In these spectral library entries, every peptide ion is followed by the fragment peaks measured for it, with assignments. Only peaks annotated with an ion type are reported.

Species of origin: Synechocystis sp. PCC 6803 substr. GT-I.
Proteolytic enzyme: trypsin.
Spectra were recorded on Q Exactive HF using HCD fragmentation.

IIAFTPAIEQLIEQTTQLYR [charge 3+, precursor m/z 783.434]
169.097: 11 "PA internal" | 175.119: 25 "y1" | 185.129: 2 "IA internal" | 191.118: 5 "AF-CO internal" | 199.181: 65 "a2" |
212.103: 2 "QT-H2O internal" | 215.139: 4 "IE-CO internal" | 219.113: 6 "AF internal" | 227.175: 42 "b2" | 230.114: 2 "QT internal" |
240.098: 13 "EQ-H2O internal" | 243.134: 7 "IE internal" | 249.123: 2 "FT internal" | 258.109: 11 "EQ internal" | 270.144: 4 "TPA internal" |
282.181: 9 "PAI internal" | 298.213: 20 "b3" | 302.150: 4 "AFT-H2O internal" | 320.160: 9 "AFT internal" | 332.197: 2 "IAF internal" |
338.183: 28 "y2" | 353.182: 4 "IEQ-H2O internal" | 371.193: 11 "IEQ internal" | 383.229: 4 "TPAI internal" | 411.224: 13 "PAIE internal" |
417.286: 4 "a4" | 433.244: 9 "IAFT internal" | 445.281: 5 "b4" | 446.238: 4 "y7-H2O 2+" | 451.266: 21 "y3" |
484.277: 4 "IEQL internal" | 518.334: 2 "a5" | 528.319: 8 "b5-H2O" | 539.282: 18 "PAIEQ internal" | 546.330: 11 "b5" |
562.298: 2 "y4-NH3" | 579.324: 16 "y4" | 643.383: 2 "b6" | 652.366: 17 "PAIEQL internal" | 680.372: 31 "y5" |
696.411: 2 "b7-H2O" | 714.419: 13 "b7" | 781.420: 40 "y6" | 809.491: 4 "b8-H2O" | 827.503: 12 "b8" |
891.467: 5 "y7-H2O" | 892.458: 7 "y7-NH3" | 892.983: 4 "y15-H2O 2+" | 901.984: 8 "y15 2+" | 909.478: 50 "y7" |
938.529: 2 "b9-H2O" | 956.546: 5 "b9" | 1020.512: 12 "y8-H2O" | 1038.521: 100 "y8" | 1066.595: 5 "b10-H2O" |
1084.604: 19 "b10" | 1133.601: 3 "y9-H2O" | 1134.585: 6 "y9-NH3" | 1151.606: 54 "y9" | 1179.672: 2 "b11-H2O" |
1180.674: 2 "b11-H2O isotope" | 1197.690: 8 "b11" | 1264.690: 22 "y10" | 1375.725: 2 "y11-NH3" | 1392.750: 11 "y11" |
1503.777: 2 "y12-H2O" | 1521.790: 14 "y12" | 1634.875: 4 "y13" | 1802.963: 5 "y15"
Match probability: 0.99

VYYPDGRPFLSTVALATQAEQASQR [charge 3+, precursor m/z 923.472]
235.144: 62 "a2" | 263.139: 75 "b2" | 303.178: 14 "y2" | 390.209: 34 "y3" | 426.201: 18 "b3" |
461.247: 34 "y4" | 589.308: 27 "y5" | 689.842: 10 "b12-H2O 2+" | 698.848: 5 "b12 2+" | 718.347: 60 "y6" |
739.376: 15 "b13-H2O 2+" | 783.902: 20 "b14 2+" | 789.385: 79 "y7" | 900.418: 9 "y8-NH3" | 917.443: 53 "y8" |
1018.490: 100 "y9" | 1066.068: 14 "y20 2+" | 1071.511: 18 "y10-H2O" | 1089.530: 75 "y10" | 1163.099: 10 "y22-H2O 2+" |
1163.594: 17 "y22-NH3 2+" | 1172.104: 41 "y22 2+" | 1184.600: 5 "y11-H2O" | 1202.610: 27 "y11" | 1208.612: 10 "b10" |
1245.131: 5 "y23-NH3 2+" | 1253.638: 10 "y23 2+" | 1273.647: 28 "y12" | 1295.640: 5 "b11" | 1396.686: 14 "b12" |
1495.754: 9 "b13" | 1496.757: 11 "b13 isotope" | 1566.803: 27 "b14" | 1679.872: 14 "b15" | 1750.909: 6 "b16" |
1751.921: 9 "b16 isotope"
Match probability: 0.99